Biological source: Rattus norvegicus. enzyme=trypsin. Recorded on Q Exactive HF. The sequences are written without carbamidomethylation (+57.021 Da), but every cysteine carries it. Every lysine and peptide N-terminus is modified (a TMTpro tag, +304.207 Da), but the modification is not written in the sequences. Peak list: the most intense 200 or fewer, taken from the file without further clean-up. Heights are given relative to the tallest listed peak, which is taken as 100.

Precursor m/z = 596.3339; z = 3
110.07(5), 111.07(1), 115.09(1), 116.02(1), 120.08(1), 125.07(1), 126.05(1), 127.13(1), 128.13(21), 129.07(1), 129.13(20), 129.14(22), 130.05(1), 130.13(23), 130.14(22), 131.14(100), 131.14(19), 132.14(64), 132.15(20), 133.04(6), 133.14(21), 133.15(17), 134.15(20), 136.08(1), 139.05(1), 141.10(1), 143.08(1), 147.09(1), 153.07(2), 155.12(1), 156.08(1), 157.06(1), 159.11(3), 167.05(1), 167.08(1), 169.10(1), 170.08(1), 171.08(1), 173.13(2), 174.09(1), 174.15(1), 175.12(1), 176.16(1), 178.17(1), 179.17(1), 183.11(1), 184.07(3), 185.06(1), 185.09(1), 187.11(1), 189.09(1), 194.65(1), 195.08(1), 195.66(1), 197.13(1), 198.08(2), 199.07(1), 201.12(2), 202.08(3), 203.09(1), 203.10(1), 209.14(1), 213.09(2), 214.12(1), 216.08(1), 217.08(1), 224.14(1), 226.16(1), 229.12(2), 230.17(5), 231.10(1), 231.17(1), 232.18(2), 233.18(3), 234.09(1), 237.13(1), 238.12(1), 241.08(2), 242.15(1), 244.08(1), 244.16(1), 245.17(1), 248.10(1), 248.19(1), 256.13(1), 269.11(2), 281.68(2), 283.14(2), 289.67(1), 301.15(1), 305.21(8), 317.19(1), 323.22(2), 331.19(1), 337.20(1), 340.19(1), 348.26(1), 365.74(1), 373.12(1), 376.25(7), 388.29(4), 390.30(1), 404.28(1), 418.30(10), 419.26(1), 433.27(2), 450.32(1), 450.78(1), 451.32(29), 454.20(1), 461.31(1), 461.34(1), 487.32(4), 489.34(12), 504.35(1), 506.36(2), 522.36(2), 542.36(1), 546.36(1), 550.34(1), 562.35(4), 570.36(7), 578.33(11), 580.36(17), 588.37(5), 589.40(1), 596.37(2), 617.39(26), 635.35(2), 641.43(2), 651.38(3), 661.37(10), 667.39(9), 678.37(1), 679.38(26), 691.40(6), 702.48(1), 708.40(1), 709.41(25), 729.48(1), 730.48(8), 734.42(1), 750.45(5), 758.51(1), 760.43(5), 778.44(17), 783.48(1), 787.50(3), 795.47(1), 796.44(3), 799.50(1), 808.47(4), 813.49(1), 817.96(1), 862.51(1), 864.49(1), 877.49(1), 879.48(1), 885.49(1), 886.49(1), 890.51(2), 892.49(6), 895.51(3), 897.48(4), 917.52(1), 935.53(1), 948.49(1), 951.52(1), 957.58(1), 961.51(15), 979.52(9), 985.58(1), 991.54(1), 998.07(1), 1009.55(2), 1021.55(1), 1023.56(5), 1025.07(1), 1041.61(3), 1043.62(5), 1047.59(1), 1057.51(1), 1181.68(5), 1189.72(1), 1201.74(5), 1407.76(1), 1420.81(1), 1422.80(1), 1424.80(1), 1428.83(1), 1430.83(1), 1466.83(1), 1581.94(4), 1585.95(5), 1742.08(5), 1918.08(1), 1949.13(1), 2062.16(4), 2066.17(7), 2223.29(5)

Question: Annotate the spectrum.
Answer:
y1 +K: 451.32
y1 2+: 226.16
y2 +E: 580.36
y3 +E: 709.41
y4 +V: 808.47
y5 +S: 895.51
y6 +N: 1009.55
b1 +L: 418.30
b2 +C: 578.33
b3 +T: 679.38
b4 +V: 778.44
b5 +N: 892.49
b6 +S: 979.52
y2-H2O: 562.35
y2-H2O 2+: 281.68
y3-H2O: 691.40
y6-H2O: 991.54
b3-H2O: 661.37
b4-H2O: 760.43
b6-H2O: 961.51
a1: 390.30
a2: 550.34
a3: 651.38
a4: 750.45
a5: 864.49
a6: 951.52
int(SV-CO): 159.11
int(SV-H2O): 169.10
int(TV-CO): 173.13
int(NS-CO): 174.09
int(TV-H2O): 183.11
int(NS-H2O): 184.07
int(SV): 187.11
int(TV): 201.12
int(NS): 202.08
int(VN): 214.12
int(VE): 229.12
int(VNS-H2O): 283.14
int(VNS): 301.15
immonium C(cam): 133.04
tag ion: 305.21
reporter ion: 127.13
reporter ion: 128.13
reporter ion: 129.13
reporter ion: 129.14
reporter ion: 130.13
reporter ion: 130.14
reporter ion: 131.14
reporter ion: 131.14
reporter ion: 132.14
reporter ion: 132.15
reporter ion: 133.14
reporter ion: 133.15
reporter ion: 134.15
int(NS) isotope: 203.09

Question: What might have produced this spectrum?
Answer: {"LCTVNSVEEK": 0.99}

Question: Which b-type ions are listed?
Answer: b1, b2, b3, b4, b5 and b6.

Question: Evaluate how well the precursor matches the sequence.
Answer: Against the calculated m/z of 596.3337, the error is +0.4 ppm.

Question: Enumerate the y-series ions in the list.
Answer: y1, y2, y3, y4, y5 and y6.